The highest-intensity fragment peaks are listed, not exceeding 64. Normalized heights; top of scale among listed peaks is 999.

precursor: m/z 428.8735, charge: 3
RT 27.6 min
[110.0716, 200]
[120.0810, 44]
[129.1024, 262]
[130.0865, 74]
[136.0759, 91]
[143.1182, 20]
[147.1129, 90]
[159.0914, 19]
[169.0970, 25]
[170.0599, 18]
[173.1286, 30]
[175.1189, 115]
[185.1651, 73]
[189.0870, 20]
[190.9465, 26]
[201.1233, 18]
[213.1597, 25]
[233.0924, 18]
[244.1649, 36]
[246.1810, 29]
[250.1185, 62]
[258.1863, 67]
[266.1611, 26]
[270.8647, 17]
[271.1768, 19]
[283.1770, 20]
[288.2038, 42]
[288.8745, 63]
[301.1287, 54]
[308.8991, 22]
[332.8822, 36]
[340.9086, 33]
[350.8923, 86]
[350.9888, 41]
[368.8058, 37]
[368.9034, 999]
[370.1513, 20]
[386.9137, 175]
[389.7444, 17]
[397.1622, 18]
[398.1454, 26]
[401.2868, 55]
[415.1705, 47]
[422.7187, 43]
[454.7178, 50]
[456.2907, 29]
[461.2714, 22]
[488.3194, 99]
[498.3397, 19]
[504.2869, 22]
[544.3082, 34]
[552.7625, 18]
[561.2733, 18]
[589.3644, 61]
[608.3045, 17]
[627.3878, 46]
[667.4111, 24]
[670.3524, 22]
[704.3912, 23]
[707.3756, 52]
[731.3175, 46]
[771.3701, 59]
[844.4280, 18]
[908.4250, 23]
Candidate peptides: {"VNYHYM(ox)SQVK": 0.99}
PTMs: oxidation on M6
Monoisotopic mass: 1283.5969 Da
Error: +1.4 ppm
Explained intensity: 27%
Bond coverage: 6 of 9
Species: Homo sapiens
Marked peaks:
ion	m/z
y1	147.1129
y2	246.1810
y4	461.2714
y5	608.3045
y6	771.3701
y7	908.4250
y7^2	454.7178
y1-H2O	129.1024
y1-NH3	130.0865
y5-CH4SO	544.3082
y6-CH4SO	707.3756
y7-CH4SO	844.4280
y7-CH4SO^2	422.7187
immonium H	110.0716
immonium Y	136.0759
Likely interfering peptide: HKSETDTSLIR (3+), giving y1 175.1189, b2 266.1611, y2 288.2038, y3 401.2868, y4 488.3194, y5 589.3644, y6 704.3912

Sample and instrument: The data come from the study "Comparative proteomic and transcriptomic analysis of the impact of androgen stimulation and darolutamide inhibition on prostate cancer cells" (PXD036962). The sample was obtained from Homo sapiens. Digestion protease: trypsin. Acquisition details: instrument Q Exactive Plus, fragmentation HCD.